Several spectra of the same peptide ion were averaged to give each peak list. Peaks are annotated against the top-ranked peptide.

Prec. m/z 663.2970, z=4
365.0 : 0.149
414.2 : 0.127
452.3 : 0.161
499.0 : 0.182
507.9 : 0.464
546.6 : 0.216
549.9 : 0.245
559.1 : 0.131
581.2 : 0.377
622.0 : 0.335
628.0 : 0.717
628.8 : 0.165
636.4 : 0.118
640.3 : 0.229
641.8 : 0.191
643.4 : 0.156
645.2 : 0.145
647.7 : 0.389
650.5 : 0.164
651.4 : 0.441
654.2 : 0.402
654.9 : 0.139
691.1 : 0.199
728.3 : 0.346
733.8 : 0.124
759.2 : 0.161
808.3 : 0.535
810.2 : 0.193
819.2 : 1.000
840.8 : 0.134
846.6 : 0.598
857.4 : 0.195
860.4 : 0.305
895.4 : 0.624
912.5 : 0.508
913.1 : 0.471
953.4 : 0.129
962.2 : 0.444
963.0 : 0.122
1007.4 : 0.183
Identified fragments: y3 = 452.3, y4 = 581.2, y5 = 728.3, y5^2+ = 365.0, y6^2+ = 414.2, y13^2+ = 819.2, y13^3+ = 546.6, y19^3+ = 759.2, y20^3+ = 808.3, y21^3+ = 846.6, b9^2+ = 507.9, b16^2+ = 912.5, b17^2+ = 962.2, b17^3+ = 641.8, b19^3+ = 733.8
Proposed sequence: IDM[+15.9949]ASHNNDPIAHVYEVM[+15.9949]EYNR [very likely]
Intensity explained: 45%
Backbone bonds with an ion: 8 of 21
Protein: Alkaline phosphatase (SPBC14F5.13c, O60109)
Organism: Schizosaccharomyces pombe

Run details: This sample is of Schizosaccharomyces pombe origin. The fragmentation method was CID. Fragment masses are of low resolution, good to about 0.5 m/z.